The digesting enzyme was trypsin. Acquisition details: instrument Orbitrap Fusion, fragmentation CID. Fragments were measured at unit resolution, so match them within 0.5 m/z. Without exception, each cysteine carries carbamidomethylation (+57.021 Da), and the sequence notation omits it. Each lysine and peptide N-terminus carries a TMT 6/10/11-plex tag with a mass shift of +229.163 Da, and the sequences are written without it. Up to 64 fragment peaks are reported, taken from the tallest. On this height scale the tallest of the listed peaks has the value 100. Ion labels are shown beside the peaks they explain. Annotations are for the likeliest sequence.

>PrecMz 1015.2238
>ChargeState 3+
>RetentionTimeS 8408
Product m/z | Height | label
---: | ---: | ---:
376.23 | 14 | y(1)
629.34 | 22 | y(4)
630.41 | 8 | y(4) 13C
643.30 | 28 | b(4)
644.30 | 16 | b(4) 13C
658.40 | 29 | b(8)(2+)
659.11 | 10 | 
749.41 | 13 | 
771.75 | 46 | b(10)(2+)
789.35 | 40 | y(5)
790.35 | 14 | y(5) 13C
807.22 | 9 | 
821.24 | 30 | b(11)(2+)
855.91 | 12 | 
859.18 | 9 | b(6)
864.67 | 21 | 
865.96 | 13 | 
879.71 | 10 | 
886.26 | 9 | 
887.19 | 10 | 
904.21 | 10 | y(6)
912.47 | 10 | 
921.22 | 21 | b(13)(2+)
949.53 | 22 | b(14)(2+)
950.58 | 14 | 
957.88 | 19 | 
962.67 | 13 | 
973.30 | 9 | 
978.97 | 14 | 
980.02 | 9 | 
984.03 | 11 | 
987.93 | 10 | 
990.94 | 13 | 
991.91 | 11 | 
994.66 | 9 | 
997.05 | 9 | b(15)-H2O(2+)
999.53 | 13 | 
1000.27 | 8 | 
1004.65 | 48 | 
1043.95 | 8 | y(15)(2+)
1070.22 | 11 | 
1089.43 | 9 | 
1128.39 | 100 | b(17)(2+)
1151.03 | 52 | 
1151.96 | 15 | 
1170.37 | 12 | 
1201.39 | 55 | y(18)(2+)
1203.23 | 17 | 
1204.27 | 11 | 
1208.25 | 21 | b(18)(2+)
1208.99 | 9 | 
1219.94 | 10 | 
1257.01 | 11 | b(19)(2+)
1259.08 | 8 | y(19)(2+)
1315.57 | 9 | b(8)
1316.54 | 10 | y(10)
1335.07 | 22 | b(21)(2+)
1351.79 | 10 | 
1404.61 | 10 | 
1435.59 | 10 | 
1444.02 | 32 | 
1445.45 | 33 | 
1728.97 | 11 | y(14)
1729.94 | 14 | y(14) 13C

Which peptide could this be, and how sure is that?
1) LQGDSEVKPEVSLGLEDCPGVK: 99%

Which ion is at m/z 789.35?
The ion observed at m/z 789.35 is y(5). It represents the last 5 residues (CPGVK), charge 1+.

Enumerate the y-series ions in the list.
y1, y4, y5, y6, y10, y14, y15, y18 and y19.